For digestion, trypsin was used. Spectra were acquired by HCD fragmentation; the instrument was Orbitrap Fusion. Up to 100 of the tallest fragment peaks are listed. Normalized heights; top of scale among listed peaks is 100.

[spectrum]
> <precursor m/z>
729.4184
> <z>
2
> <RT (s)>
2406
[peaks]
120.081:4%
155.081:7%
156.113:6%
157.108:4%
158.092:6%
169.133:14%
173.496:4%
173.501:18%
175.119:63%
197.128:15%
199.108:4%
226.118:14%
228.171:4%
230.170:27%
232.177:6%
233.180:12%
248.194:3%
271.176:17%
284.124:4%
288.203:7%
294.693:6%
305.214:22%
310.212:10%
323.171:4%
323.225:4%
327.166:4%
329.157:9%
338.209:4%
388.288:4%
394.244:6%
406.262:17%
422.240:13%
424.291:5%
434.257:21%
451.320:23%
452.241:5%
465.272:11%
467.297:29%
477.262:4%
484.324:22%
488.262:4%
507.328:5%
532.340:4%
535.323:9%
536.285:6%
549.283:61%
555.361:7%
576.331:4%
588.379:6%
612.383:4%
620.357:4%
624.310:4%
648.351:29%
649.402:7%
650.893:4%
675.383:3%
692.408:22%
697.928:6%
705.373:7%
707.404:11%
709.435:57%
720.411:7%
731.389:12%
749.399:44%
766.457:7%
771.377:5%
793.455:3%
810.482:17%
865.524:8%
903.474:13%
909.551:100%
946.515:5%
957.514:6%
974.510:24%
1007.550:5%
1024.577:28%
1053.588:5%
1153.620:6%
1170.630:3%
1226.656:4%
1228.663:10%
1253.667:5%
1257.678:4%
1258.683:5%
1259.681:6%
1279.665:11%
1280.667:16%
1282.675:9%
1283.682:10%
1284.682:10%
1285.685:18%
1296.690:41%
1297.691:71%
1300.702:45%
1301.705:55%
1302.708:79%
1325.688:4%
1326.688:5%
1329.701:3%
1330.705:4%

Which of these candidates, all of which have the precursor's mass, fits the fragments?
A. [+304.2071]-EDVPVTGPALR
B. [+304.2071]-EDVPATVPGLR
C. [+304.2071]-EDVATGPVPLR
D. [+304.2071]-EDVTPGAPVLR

Answer: D ([+304.2071]-EDVTPGAPVLR).

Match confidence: 99%
Assigned peaks: 155.081 [int PG], 157.108 [y1-H2O], 158.092 [y1-NH3], 169.133 [int PV-CO], 175.119 [y1], 197.128 [int PV], 199.108 [int TP], 226.118 [int PGA], 271.176 [y2-NH3], 288.203 [y2], 305.214 [whole tag], 310.212 [int PVL], 323.171 [int PGAP], 327.166 [int TPGA], 406.262 [a1], 422.240 [int PGAPV], 434.257 [b1], 467.297 [y4-NH3], 484.324 [y4], 535.323 [int PGAPVL], 549.283 [b2], 555.361 [y5], 612.383 [y6], 620.357 [a3], 648.351 [b3], 692.408 [y7-NH3], 709.435 [y7], 720.411 [prec-H2O^2], 731.389 [b4-H2O], 749.399 [b4], 793.455 [y8-NH3], 810.482 [y8], 903.474 [b6], 909.551 [y9], 946.515 [a7], 974.510 [b7], 1007.550 [y10-NH3], 1024.577 [y10], 1170.630 [b9]